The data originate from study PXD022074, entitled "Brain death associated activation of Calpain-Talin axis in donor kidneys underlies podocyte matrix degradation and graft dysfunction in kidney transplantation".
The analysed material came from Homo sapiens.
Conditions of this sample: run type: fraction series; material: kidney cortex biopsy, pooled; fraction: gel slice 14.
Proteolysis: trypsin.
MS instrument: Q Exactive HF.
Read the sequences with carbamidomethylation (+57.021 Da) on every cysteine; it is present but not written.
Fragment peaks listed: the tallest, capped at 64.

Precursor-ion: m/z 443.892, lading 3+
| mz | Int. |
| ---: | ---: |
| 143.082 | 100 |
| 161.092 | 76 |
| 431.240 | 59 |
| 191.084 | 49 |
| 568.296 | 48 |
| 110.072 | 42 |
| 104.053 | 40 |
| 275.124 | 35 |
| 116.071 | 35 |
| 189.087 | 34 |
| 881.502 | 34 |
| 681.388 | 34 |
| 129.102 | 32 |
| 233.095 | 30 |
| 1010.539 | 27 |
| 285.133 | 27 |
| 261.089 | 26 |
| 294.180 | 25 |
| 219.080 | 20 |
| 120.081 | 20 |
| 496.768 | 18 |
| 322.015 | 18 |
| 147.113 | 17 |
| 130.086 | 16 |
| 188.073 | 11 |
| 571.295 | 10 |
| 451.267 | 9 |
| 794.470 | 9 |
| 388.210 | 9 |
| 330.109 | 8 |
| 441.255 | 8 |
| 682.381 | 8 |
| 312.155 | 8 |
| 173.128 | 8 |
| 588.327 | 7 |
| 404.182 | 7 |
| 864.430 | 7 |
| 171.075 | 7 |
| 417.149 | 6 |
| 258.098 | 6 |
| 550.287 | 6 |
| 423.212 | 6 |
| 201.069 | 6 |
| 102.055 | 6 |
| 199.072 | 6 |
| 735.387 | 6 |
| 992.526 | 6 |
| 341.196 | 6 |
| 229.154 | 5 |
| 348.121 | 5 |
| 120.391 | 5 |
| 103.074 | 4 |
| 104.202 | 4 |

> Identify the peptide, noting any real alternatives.
TSMESLIHHFK
Confidence: 99%

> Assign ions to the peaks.
ion	m/z
y1	147.113
y2	294.180
y3	431.240
y4	568.296
y5	681.388
y5 2+	341.196
y6	794.470
y7	881.502
y7 2+	441.255
y8	1010.539
y9 2+	571.295
b2	189.087
y1-H2O	129.102
y1-NH3	130.086
y4-H2O	550.287
y8-H2O	992.526
y8-H2O 2+	496.768
b2-H2O	171.075
a2	161.092
int(SM-CO)	191.084
int(SM-H2O)	201.069
int(SM)	219.080
int(ME-CO)	233.095
int(ME)	261.089
int(HH)	275.124
int(HF)	285.133
int(SME-H2O)	330.109
int(SME)	348.121
int(IHH)	388.210
int(SLIH)	451.267
imm E	102.055
imm M	104.053
imm H	110.072
imm F	120.081